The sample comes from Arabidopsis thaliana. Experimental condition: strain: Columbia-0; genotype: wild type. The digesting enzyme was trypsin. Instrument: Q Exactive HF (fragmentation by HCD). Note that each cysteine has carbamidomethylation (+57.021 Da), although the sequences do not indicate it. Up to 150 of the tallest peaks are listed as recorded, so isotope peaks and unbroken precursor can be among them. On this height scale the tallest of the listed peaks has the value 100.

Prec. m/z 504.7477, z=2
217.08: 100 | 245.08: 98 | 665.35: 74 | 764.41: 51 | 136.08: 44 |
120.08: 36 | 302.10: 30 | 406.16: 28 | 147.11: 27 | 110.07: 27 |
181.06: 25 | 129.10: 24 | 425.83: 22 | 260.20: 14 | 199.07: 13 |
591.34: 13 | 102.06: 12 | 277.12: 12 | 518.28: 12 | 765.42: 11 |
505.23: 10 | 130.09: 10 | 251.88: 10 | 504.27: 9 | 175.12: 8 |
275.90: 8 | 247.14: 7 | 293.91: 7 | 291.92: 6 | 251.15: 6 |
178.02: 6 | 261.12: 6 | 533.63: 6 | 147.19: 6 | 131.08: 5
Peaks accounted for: 147.11 y(1); 260.20 y(2); 518.28 y(4); 665.35 y(5); 764.41 y(6); 245.08 b(2); 129.10 y(1)-H2O; 130.09 y(1)-NH3; 217.08 a(2); 247.14 internal VF; 277.12 internal FE; 406.16 internal FEE; 505.23 internal EVFE; 102.06 imm E; 120.08 imm F; 765.42 y(6) iso1
Peptide call: DEVFEEIK
Estimated confidence: 99%
Alternative assignments: none
Chemical formula: C45H69N9O17
Theoretical neutral mass: 1007.4811 Da
Precursor mass error: -0.3 ppm
Intensity explained: 67%
Bonds covered: 5 of 7
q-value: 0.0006
Measured neutral mass: 1007.481 Da
Stretches of unproven order: D1-E2